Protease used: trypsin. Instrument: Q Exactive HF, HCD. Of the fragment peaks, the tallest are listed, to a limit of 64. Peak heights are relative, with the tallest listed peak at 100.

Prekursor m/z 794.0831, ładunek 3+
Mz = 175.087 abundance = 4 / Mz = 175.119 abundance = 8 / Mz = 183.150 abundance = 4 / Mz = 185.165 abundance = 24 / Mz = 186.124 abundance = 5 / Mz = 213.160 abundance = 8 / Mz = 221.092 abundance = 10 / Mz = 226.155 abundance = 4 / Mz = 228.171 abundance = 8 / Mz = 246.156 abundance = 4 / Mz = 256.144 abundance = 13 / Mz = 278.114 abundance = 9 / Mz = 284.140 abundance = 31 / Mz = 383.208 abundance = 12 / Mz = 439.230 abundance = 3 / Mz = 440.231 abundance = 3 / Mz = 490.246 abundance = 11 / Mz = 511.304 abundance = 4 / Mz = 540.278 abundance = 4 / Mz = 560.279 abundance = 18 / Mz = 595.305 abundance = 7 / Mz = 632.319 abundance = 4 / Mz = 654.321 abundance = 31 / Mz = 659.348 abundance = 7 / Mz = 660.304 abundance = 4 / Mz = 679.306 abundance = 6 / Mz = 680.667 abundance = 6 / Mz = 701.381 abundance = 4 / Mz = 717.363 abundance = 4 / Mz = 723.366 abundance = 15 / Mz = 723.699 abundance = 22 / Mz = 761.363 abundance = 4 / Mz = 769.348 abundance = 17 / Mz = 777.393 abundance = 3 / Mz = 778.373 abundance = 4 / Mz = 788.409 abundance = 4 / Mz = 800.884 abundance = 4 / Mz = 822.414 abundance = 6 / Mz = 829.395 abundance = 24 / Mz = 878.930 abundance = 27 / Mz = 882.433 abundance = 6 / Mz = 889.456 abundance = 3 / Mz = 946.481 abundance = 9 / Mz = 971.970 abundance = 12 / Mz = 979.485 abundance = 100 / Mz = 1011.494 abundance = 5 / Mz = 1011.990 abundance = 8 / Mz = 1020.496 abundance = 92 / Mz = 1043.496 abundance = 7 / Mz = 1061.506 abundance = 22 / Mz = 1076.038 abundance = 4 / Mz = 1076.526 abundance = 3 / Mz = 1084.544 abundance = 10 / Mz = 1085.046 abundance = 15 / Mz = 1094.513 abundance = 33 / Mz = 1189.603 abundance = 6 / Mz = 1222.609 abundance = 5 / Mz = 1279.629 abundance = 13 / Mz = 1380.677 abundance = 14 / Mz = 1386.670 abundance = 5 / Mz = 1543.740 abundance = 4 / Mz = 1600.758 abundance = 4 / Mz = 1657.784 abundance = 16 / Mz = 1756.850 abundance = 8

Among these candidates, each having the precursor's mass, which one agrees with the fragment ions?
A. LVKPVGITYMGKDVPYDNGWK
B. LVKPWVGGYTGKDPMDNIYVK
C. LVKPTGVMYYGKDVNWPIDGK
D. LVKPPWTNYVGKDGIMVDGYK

(B)
Counting the matched b and y ions gives 4 for A, 19 for B, 5 for C and 5 for D.

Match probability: 99%
Peak assignments: 882.433 = y7 | 979.485 = y8 | 490.246 = y8++ | 1094.513 = y9 | 1222.609 = y10 | 1279.629 = y11 | 1380.677 = y12 | 1543.740 = y13 | 1600.758 = y14 | 800.884 = y14++ | 1657.784 = y15 | 829.395 = y15++ | 1756.850 = y16 | 878.930 = y16++ | 971.970 = y17++ | 1020.496 = y18++ | 680.667 = y18+++ | 1084.544 = y19++ | 723.366 = y19+++ | 213.160 = b2 | 701.381 = b13++ | 228.171 = y2-H2O | 1011.494 = y18-H2O++ | 1011.990 = y18-NH3++ | 185.165 = a2 | 788.409 = parent-NH3+++ | 186.124 = GK internal | 221.092 = GY internal | 226.155 = KP internal | 256.144 = PW-CO internal | 278.114 = GGY internal | 284.140 = PW internal | 383.208 = PWV internal | 440.231 = PWVG internal | 511.304 = VKPW internal | 723.699 = y19+++ isotope | 1085.046 = y19++ isotope